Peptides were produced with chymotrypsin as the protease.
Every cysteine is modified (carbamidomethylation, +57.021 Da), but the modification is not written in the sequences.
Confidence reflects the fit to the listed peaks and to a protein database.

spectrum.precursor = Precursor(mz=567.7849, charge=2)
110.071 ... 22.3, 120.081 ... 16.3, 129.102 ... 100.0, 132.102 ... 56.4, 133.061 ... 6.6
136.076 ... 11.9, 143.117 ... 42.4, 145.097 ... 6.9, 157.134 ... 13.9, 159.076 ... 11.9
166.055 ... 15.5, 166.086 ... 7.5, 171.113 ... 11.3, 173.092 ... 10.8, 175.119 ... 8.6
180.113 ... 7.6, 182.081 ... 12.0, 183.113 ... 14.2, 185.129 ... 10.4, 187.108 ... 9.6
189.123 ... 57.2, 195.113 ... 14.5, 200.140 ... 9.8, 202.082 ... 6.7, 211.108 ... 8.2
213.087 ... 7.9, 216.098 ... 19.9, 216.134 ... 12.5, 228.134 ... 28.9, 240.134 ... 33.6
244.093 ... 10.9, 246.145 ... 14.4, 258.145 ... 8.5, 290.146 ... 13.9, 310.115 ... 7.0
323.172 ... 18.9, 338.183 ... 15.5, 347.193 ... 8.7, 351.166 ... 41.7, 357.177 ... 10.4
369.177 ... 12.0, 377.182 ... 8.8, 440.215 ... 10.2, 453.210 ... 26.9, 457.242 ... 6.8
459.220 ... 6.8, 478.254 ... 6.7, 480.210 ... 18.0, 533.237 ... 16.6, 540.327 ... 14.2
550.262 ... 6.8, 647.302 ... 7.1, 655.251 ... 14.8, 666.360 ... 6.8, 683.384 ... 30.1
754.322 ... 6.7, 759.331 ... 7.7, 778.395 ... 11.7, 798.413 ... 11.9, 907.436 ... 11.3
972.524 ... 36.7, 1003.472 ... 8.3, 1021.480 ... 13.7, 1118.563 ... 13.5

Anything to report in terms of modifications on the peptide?
Negative.

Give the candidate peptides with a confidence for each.
INEKSSETGGL [firm]

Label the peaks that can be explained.
y1 (132.102); y2 (189.123); y3 (246.145); y4 (347.193); y8 (778.395); y9 (907.436); y10 (1021.480); b2 (228.134); b3 (357.177); b10 (1003.472); y2-H2O (171.113); b2-NH3 (211.108); a2 (200.140); int(TGG) (216.098); int(NEKS) (459.220)

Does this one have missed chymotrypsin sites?
Missed sites: 0.

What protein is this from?
Nitrilase and fragile histidine triad fusion protein NitFhit (nft-1, O76463), residues 289 to 299.

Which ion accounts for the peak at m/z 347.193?
m/z 347.193 is assigned as y4, that is, the last 4 residues (TGGL), charge 1+.